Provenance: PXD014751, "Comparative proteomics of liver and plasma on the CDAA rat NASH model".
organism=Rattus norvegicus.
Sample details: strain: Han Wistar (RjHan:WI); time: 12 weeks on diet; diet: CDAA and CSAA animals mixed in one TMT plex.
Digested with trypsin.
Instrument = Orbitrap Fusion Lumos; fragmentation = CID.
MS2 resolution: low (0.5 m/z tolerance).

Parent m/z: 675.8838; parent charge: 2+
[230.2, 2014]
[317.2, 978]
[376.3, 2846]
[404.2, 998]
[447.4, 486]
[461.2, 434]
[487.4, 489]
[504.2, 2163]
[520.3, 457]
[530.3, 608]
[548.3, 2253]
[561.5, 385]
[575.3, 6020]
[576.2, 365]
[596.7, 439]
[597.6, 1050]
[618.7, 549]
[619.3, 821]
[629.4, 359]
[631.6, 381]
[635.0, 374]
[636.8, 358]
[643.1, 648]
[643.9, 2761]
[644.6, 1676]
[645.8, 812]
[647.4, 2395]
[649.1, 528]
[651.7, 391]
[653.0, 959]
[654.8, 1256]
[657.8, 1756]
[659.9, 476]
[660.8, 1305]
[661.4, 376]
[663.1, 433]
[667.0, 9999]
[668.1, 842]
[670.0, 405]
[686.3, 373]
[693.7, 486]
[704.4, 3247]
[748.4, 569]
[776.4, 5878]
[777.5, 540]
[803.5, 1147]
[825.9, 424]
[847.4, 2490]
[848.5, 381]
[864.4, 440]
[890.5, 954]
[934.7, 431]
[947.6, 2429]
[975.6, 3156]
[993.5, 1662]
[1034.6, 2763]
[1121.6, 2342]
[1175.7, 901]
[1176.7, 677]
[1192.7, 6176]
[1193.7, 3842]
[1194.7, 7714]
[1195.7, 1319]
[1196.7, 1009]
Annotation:
y_2 +QK(+229.16): 504.2
y_3 +A: 575.3
y_4 +E: 704.4
y_5 +V: 803.5
y_6 +S: 890.5
y_7 +G: 947.6
y_8 +S: 1034.6
b_1 +(+229.16)-S: 317.2
b_2 +S: 404.2
b_3 +G: 461.2
b_4 +S: 548.3
b_5 +V: 647.4
b_6 +E: 776.4
b_7 +A: 847.4
b_8 +Q: 975.6
b_4-H2O: 530.3
b_5-H2O: 629.4
a_4: 520.3
a_5: 619.3
a_6: 748.4
y_1 or a_2: 376.3
parent-H2O++: 667.0
y_3 13C: 576.2
b_6 13C: 777.5
b_7 13C: 848.5
Proposed sequence: (+229.16)-SSGSVEAQK(+229.16) (confidence 0.99)
Modified residues: a TMT 6/10/11-plex tag on the N-terminus and a TMT 6/10/11-plex tag on K9 | Monoisotopic mass: 1349.7556 Da | Precursor mass error: -1.9 ppm | Matched intensity: 53% | Bond coverage: 8 of 8 | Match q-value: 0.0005 | Protein: Enolase-phosphatase E1 (Enoph1, Q5PPH0) | Position in protein: 150-158 | Taxon: Rattus norvegicus | Measured neutral mass: 1349.753 Da | Order not shown by the fragments: none